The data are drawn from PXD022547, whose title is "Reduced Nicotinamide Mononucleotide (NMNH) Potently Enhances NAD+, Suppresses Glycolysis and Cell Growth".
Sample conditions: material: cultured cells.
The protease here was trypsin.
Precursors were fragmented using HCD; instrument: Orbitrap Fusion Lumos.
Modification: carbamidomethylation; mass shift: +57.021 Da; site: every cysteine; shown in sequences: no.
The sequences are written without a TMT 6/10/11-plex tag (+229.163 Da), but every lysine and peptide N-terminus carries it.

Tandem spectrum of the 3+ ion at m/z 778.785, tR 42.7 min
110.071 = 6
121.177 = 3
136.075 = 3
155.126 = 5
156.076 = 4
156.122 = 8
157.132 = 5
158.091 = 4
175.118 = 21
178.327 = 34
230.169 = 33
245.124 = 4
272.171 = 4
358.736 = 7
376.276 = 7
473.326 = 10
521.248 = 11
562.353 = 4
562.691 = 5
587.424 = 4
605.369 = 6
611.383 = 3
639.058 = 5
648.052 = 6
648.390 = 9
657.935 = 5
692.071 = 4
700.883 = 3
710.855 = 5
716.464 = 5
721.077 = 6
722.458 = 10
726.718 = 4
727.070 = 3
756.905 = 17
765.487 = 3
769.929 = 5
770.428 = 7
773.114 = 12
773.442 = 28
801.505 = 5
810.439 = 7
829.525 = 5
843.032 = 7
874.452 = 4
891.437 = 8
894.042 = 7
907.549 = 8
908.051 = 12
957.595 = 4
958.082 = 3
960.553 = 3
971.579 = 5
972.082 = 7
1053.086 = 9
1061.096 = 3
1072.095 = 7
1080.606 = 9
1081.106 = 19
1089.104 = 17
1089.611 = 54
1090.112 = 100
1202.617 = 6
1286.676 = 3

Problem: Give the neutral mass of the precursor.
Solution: A neutral mass of 2333.333 Da follows from (m/z − 1.00728) × 3.

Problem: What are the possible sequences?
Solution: KELQKELQEQMSR - 0.99

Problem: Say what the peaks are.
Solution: 230.169 whole tag, 773.442 prec-NH3 3+ 13C, 175.118 y(1), 1081.106 b(12) 2+ 13C, 908.051 b(9) 2+ 13C, 773.114 prec-NH3 3+, 521.248 y(4), 722.458 b(6) 2+, 1080.606 b(12) 2+, 907.549 b(9) 2+, 891.437 y(7), 972.082 b(10) 2+ 13C, 1072.095 b(12)-NH3 2+, 843.032 b(8) 2+, 358.736 b(2) 2+, 971.579 b(10) 2+, 657.935 b(5) 2+, 716.464 b(2), 245.124 y(2)-NH3, 957.595 b(4), 587.424 b(1), 158.091 y(1)-NH3, 874.452 y(12) 2+

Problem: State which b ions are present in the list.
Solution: b1, b2, b4, b5, b6, b8, b9, b10 and b12.

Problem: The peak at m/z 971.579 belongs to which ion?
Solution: The ion b(10) 2+ gives the peak at m/z 971.579; it corresponds to the first 10 residues (KELQKELQEQ), charge 2+.